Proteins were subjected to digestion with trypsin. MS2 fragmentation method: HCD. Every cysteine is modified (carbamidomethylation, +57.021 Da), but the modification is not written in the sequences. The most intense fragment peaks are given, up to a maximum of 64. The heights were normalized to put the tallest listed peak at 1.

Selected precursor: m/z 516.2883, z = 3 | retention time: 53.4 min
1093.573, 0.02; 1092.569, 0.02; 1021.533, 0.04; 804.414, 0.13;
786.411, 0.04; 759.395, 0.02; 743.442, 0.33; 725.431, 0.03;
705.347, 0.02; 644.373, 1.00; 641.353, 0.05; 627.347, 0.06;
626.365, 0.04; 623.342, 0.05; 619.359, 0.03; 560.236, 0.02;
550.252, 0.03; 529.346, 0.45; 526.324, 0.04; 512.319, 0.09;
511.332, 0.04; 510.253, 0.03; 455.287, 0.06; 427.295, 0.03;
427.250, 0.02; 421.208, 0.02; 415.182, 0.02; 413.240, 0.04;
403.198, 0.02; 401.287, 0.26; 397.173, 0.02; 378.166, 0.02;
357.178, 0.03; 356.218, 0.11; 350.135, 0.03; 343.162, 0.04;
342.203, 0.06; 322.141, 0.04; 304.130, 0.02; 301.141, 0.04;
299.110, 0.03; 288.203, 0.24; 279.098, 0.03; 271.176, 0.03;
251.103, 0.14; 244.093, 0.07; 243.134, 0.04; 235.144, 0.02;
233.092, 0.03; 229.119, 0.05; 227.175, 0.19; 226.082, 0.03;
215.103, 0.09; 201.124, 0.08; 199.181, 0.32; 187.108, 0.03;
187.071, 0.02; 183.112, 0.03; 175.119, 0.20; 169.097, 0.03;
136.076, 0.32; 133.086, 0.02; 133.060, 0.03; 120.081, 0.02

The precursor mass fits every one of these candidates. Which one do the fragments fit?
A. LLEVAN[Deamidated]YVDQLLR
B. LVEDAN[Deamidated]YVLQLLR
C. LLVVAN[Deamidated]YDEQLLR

A
b and y ion matches: 14 for A, 5 for B and 5 for C.

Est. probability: 99%
Fragment annotation:
175.12 y1 +R
288.20 y2 +L
401.29 y3 +L
529.35 y4 +Q
644.37 y5 +D
743.44 y6 +V
1021.53 y8 +N[Deamidated]Y
1092.57 y9 +A
227.18 b2 +LL
356.22 b3 +E
455.29 b4 +V
526.32 b5 +A
641.35 b6 +N[Deamidated]
804.41 b7 +Y
271.18 y2-NH3
511.33 y4-H2O
512.32 y4-NH3
626.37 y5-H2O
627.35 y5-NH3
725.43 y6-H2O
623.34 b6-H2O
786.41 b7-H2O
199.18 a2
427.30 a4
187.07 int. AN[Deamidated]
187.11 int. VD-CO
201.12 int. EV-CO
215.10 int. VD
229.12 int. EV
243.13 int. LE
244.09 int. DQ
251.10 int. N[Deamidated]Y-CO
279.10 int. N[Deamidated]Y
342.20 int. LEV
343.16 int. VDQ
350.14 int. AN[Deamidated]Y
357.18 int. DQL
378.17 int. N[Deamidated]YV
413.24 int. LEVA
415.18 int. EVAN[Deamidated]
136.08 imm(Y)
1093.57 y9 isotope